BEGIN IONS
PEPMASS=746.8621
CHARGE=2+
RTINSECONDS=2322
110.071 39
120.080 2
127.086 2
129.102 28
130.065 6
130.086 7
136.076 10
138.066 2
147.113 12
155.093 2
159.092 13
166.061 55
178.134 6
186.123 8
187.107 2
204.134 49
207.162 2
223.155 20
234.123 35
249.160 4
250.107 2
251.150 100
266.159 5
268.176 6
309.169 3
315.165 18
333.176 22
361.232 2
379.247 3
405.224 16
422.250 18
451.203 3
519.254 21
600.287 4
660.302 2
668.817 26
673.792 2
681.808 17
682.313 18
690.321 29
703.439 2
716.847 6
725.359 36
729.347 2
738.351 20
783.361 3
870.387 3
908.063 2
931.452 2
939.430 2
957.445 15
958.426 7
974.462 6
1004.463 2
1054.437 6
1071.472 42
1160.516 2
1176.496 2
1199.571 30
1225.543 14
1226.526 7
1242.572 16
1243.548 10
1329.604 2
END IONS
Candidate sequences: {"[+43.0058]-IHKNSSTYWEGK": "likely", "IHK[+43.0058]NSSTYWEGK": "long shot"}
Too few site-determining ions to place the modification firmly.
Source protein: Threonine--tRNA ligase 1, cytoplasmic (TARS1, P26639)
Assignments, taking the likeliest candidate: 147.113 = y1 +K | 204.134 = y2 +G | 333.176 = y3 +E | 519.254 = y4 +W | 682.313 = y5 +Y | 783.361 = y6 +T | 870.387 = y7 +S | 1071.472 = y9 +NS | 1199.571 = y10 +K | 600.287 = y10^2 | 668.817 = y11^2 +H | 422.250 = b3 +[+43.0058]-IHK | 974.462 = b8 | 130.086 = y1-NH3 | 186.123 = y2-H2O | 187.107 = y2-NH3 | 315.165 = y3-H2O | 939.430 = y8-H2O | 1054.437 = y9-NH3 | 660.302 = y11-NH3^2 | 405.224 = b3-NH3 | 129.102 = a1 | 266.159 = a2 | 738.351 = precursor-NH3^2 | 110.071 = H immonium | 136.076 = Y immonium | 159.092 = W immonium

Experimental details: The sample was taken from Homo sapiens. Recorded for this sample: strain: LoVo. Proteolysis was carried out with trypsin. The fragmentation method was HCD.